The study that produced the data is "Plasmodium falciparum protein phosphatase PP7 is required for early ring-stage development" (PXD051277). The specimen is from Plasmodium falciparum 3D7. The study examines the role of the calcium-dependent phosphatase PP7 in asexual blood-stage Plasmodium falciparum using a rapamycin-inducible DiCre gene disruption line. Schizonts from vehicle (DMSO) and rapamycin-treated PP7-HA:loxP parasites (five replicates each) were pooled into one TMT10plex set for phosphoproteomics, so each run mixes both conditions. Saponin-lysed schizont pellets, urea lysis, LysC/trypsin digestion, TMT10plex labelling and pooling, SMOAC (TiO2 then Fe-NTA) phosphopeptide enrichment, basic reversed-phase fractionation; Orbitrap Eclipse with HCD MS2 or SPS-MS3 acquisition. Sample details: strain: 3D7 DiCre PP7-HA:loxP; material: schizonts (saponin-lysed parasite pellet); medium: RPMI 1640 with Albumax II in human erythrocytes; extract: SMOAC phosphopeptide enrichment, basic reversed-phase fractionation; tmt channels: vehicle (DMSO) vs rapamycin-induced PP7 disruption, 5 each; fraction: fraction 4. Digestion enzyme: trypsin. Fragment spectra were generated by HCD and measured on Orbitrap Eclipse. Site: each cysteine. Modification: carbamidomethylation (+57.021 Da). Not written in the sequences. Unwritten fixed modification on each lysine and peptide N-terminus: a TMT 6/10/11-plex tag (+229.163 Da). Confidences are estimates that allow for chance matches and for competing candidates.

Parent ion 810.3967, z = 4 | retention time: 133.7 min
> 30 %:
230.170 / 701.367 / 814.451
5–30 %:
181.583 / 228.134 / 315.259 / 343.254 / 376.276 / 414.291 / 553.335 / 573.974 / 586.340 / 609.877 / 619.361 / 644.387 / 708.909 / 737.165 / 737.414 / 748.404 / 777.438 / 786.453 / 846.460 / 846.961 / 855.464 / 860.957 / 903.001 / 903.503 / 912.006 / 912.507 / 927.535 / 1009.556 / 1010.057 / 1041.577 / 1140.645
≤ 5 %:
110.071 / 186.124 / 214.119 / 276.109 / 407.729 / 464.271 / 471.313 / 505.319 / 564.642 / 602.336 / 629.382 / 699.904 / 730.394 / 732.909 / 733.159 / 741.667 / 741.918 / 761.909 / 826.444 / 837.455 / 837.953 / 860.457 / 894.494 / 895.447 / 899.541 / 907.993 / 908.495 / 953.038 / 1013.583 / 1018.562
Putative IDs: {"IAGDDLLNVLS(ph)S(ph)HES(ph)LKENEK": 0.98}
PTMs: phosphorylation on S11, phosphorylation on S12 and phosphorylation on S15
Molecular formula: C122[13C]12H226N30[15N]3O52P3
Calculated mass: 3237.5581 Da
Mass error: -0.1 ppm
Bonds covered: 15 of 20
Residues the ladder does not order: L10-S15
Marked peaks: 110.071 imm(H) | 186.124 internal NV-CO | 214.119 internal NV | 228.134 internal LN | 230.170 cleaved tag | 315.259 a1 | 343.254 b1 | 376.276 y1 | 414.291 b2 | 471.313 b3 | 505.319 y2 | 553.335 y5^2 | 586.340 b4 | 602.336 y3-NH3 | 609.877 y6^2 | 619.361 y3 | 644.387 y7-H3PO4^2 | 701.367 b5 | 708.909 y8-H3PO4^2 | 730.394 y4-H2O | 748.404 y4 | 777.438 y9-H3PO4^2 | 786.453 a6 | 814.451 b6 | 899.541 a7 | 927.535 b7 | 1013.583 a8 | 1041.577 b8 | 1140.645 b9